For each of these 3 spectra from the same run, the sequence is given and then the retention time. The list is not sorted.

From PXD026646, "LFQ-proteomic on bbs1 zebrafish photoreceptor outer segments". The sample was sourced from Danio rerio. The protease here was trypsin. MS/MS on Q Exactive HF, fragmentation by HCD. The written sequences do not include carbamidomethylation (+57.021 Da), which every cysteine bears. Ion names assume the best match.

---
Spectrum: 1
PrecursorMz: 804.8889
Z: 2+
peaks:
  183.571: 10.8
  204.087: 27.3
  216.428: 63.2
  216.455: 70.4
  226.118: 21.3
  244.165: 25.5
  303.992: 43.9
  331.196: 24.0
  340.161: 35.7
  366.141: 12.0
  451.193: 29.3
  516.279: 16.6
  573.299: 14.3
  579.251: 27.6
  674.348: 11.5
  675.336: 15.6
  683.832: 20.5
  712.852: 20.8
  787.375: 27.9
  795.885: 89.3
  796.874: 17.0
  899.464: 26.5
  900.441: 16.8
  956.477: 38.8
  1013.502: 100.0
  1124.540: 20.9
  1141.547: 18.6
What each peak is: y2+ +PK (244.165), y3+ +S (331.196), y5+ +GQ (516.279), y6+ +G (573.299), y7+ +T (674.348), y9+ +PQ (899.464), y10+ +G (956.477), y11+ +G (1013.502), y12+ +Q (1141.547), y14++ +PQ (683.832), b4+ (340.161), y12-NH3+ (1124.540), b5-NH3+ (451.193), b6-NH3+ (579.251), precursor-H2O++ (795.885), internal-PQ (226.118)
Best match: QGGPQQGGPQTGGQSPK, 0.99
Retention time: 16.6 min

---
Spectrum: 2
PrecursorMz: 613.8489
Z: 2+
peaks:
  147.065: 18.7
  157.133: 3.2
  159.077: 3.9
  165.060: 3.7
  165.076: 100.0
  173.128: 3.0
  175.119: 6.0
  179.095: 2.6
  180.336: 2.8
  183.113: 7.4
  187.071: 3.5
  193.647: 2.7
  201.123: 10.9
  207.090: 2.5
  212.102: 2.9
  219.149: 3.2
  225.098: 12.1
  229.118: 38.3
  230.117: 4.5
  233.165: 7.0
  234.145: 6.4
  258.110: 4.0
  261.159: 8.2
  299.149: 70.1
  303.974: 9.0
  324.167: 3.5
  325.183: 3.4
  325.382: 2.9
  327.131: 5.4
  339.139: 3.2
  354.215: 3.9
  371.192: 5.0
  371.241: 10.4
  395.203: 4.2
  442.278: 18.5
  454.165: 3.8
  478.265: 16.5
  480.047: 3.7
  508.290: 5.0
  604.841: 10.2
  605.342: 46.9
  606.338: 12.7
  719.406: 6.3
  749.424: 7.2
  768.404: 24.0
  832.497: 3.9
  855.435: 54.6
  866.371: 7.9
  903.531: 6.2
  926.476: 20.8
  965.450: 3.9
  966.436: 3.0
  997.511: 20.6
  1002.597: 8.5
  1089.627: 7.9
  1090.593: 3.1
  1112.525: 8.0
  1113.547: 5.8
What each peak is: y2+ +SK (234.145), y4+ +PF (478.265), y7+ +LGA (719.406), y8+ +I (832.497), y9+ +A (903.531), y10+ +V (1002.597), y11+ +S (1089.627), b2+ +HS (225.098), b3+ +V (324.167), b4+ +A (395.203), b5+ +I (508.290), b8+ +LGA (749.424), b2-H2O+ (207.090), precursor-H2O++ (604.841), precursor-NH3++ (605.342)
Best match: HSVAILGAPFSK, 0.99
Retention time: 61.7 min

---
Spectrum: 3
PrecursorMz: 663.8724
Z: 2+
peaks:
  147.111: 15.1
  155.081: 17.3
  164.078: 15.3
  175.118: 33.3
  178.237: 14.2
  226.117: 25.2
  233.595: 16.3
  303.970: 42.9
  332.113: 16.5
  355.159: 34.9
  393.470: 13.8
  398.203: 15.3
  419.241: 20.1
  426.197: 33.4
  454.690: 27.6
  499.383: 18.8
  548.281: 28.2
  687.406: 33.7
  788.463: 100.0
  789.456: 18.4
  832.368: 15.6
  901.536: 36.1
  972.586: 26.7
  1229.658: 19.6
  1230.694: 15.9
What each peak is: y1+ +R (175.118), y6+ (687.406), y7+ +T (788.463), y8+ +I (901.536), y9+ +A (972.586), b2+ +PG (155.081), b3+ +A (226.117), b4+ +E (355.159), b5+ +A (426.197), a5+ (398.203)
Best match: PGAEAITGLLQTR, 0.99
Retention time: 75.3 min